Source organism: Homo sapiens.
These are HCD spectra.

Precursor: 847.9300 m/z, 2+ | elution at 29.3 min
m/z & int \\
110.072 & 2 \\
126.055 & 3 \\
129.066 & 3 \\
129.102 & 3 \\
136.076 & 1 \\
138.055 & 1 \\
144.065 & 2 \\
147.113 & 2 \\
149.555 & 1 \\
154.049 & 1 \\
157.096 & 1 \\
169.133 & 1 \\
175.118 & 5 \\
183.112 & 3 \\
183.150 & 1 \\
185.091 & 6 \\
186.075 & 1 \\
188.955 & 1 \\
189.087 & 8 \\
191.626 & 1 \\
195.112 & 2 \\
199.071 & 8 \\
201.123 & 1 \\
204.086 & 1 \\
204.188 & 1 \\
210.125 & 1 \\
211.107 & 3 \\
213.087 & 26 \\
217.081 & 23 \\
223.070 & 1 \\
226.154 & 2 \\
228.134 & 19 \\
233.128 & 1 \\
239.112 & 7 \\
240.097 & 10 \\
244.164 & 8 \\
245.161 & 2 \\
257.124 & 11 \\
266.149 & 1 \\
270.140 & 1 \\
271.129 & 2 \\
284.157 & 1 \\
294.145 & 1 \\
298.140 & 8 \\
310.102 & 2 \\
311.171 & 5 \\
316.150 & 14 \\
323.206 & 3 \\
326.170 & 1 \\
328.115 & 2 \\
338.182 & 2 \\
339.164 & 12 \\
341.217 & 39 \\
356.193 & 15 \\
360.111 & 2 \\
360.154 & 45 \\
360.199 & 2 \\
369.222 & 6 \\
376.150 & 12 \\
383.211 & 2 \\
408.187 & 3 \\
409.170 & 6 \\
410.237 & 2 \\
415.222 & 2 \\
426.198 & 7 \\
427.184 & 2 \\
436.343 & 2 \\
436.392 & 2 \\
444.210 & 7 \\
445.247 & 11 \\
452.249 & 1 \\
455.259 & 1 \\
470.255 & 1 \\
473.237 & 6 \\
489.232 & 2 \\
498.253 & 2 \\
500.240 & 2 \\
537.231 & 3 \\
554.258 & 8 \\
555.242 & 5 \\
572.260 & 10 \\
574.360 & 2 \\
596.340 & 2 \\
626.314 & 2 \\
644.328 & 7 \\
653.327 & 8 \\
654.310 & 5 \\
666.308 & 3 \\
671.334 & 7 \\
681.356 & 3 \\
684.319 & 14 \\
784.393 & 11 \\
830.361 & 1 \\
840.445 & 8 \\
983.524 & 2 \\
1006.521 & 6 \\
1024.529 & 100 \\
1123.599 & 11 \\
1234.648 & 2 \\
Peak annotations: 147.113 y1+; 244.164 y2+; 341.217 y3+; 470.255 y4+; 644.328 y6+; 840.445 y8+; 1024.529 y10+; 1123.599 y11+; 217.081 b2+; 316.150 b3+; 444.210 b4+; 572.260 b5+; 671.334 b6+; 129.102 y1-H2O+; 226.154 y2-H2O+; 323.206 y3-H2O+; 452.249 y4-H2O+; 626.314 y6-H2O+; 1006.521 y10-H2O+; 681.356 y13-H2O++; 199.071 b2-H2O+; 298.140 b3-H2O+; 426.198 b4-H2O+; 427.184 b4-NH3+; 554.258 b5-H2O+; 555.242 b5-NH3+; 653.327 b6-H2O+; 654.310 b6-NH3+; 189.087 a2+; 157.096 internal PS-CO; 185.091 internal PS; 195.112 internal PP; 228.134 internal VQ; 257.124 internal QQ; 266.149 internal VPS-H2O; 284.157 internal VPS; 356.193 internal VQQ; 455.259 internal VQQV
Proposed peptide: SEVQQVPSPVSSEPPK
Confidence: firm, 99%
Lower-ranked matches: n/a
PTMs: none; Formula: C73H119N19O27; Error: -4.0 ppm; Bond coverage: 11 of 15; Observed mass: 1693.845 Da; Residues the ladder does not order: S1-E2, P7-S8, P9-V10